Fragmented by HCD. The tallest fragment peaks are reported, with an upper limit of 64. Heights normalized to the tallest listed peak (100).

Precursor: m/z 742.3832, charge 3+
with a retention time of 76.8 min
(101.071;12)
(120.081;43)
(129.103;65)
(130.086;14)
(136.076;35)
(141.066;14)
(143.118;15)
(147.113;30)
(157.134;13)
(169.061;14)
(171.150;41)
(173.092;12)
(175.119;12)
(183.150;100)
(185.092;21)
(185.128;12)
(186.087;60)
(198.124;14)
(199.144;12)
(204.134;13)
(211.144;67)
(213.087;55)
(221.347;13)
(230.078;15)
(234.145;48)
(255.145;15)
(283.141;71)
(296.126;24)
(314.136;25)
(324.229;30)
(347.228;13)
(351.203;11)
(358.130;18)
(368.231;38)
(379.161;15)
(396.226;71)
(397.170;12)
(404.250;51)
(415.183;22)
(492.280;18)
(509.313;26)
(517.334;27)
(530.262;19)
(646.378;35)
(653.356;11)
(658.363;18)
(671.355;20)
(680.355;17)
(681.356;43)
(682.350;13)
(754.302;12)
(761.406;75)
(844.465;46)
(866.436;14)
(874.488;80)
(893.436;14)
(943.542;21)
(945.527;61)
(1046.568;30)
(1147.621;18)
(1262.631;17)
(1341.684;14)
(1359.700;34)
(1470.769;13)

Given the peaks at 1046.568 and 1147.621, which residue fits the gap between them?
Taking the difference yields 101.053, in agreement with threonine (T), residue mass 101.048.

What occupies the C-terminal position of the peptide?
K, lysine.

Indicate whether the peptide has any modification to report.
Yes, list deamidation on N7.

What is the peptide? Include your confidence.
#1 ANPIIGN(deam)GGAPDTTALDELGLSK	99%

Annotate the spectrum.
- y1, 147.113
- y2, 234.145
- y3, 347.228
- y4, 404.250
- y5, 517.334
- y6, 646.378
- y7, 761.406
- y8, 874.488
- y9, 945.527
- y10, 1046.568
- y11, 1147.621
- y13, 1359.700
- y13++, 680.355
- b2, 186.087
- b3, 283.141
- b4, 396.226
- b5, 509.313
- b7, 681.356
- b10, 866.436
- y1-H2O, 129.103
- y1-NH3, 130.086
- y13-H2O, 1341.684
- y13-H2O++, 671.355
- b2-NH3, 169.061
- b5-NH3, 492.280
- a3, 255.145
- a4, 368.231
- int AL-CO, 157.134
- int TA, 173.092
- int PI-CO, 183.150
- int PD-CO, 185.092
- int AL, 185.128
- int PI, 211.144
- int PD, 213.087
- int GN(deam)G, 230.078
- int PDT-H2O, 296.126
- int PDT, 314.136
- int PII, 324.229
- int PDTT, 415.183

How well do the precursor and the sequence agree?
Error in ppm: +2.5 (calculated m/z 742.3814).

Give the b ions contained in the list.
b2, b3, b4, b5, b7 and b10.

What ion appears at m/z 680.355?
m/z 680.355 is due to y13++, that is, the last 13 residues (PDTTALDELGLSK), charge 2+.